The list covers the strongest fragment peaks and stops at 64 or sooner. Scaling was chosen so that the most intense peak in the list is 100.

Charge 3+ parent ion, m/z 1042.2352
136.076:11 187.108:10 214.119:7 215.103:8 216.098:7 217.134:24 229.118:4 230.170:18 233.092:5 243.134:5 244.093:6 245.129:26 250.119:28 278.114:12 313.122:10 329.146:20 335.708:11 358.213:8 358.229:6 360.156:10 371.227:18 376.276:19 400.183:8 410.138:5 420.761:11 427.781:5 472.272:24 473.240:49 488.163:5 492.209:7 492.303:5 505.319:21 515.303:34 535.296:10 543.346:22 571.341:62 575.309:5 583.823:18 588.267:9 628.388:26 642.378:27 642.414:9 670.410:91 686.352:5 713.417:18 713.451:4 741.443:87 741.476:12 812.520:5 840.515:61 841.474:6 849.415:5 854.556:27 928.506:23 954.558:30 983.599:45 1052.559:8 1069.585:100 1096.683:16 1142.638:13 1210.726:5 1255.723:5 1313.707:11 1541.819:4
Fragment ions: {"tag ion": 230.170, "y(1)": 376.276, "int(NEED)": 488.163, "y(2)": 505.319, "b(3)": 515.303, "b(4)": 628.388, "y(3)": 642.378, "y(4)": 713.417, "b(5)": 741.476, "y(5)": 841.474, "b(6)": 854.556, "y(6)": 928.506, "b(7)": 983.599, "b(8)": 1096.683, "y(8)": 1142.638, "b(9)": 1210.726, "y(9)": 1255.723}
Putative peptide: (+229.16)-LGDIILEINEEDASQLTLSQAHEK(+229.16) [high, 99%]
Modified residues: a TMT 6/10/11-plex tag on the N-terminus and a TMT 6/10/11-plex tag on K24 | Share of listed intensity explained: 26% | Bond coverage: 15 of 23 | From protein: Uncharacterized protein, isoform E (CG17041, B7YZE5) | Observed mass: 3123.684 Da

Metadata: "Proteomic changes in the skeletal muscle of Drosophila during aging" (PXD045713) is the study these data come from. Material from Drosophila melanogaster was analysed. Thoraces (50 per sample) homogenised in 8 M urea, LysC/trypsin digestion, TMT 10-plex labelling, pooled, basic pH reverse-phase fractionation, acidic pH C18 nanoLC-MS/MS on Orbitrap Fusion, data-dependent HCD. Conditions of this sample: run type: fraction series; strain: w1118; material: thorax (skeletal muscle), male; mixed conditions: age 1 week and 8 weeks; fraction: 14. Digest: trypsin. Peptides were fragmented with HCD and the spectra were recorded on Orbitrap Fusion.